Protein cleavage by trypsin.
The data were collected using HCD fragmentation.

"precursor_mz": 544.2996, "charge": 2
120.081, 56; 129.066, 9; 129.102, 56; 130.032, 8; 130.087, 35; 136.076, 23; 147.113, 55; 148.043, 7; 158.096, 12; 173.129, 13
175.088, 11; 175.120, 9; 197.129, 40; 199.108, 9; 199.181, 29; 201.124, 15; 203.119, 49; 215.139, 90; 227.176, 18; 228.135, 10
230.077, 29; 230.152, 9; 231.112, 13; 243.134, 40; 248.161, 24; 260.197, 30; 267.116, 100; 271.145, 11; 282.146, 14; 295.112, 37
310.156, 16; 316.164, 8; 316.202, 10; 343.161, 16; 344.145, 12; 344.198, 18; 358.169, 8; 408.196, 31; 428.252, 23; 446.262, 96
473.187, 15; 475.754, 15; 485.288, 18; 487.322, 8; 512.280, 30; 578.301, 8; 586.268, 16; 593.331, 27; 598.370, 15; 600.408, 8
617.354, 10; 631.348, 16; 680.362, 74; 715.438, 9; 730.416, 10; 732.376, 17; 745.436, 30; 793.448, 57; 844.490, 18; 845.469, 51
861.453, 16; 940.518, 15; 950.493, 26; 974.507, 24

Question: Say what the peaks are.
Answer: 147.113 = y1 +K | 260.197 = y2 +I | 617.354 = y5 +DIE | 732.376 = y6 +D | 845.469 = y7 +L | 974.507 = y8 +E | 243.134 = b2 +IE | 586.268 = b5 +LDD | 129.102 = y1-H2O | 130.087 = y1-NH3 | 485.288 = y4-NH3 | 215.139 = a2 | 344.145 = internal LDD | 473.187 = internal ELDD

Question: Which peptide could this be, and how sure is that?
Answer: {"IELDDIEIK": 0.99}
Probable co-eluting peptide: M(ox)FLSFPTTK [z=2] - 248.161 = y2 | 295.112 = b2 | 408.196 = b3 | 446.262 = y4 | 593.331 = y5 | 680.362 = y6 | 793.448 = y7 | 940.518 = y8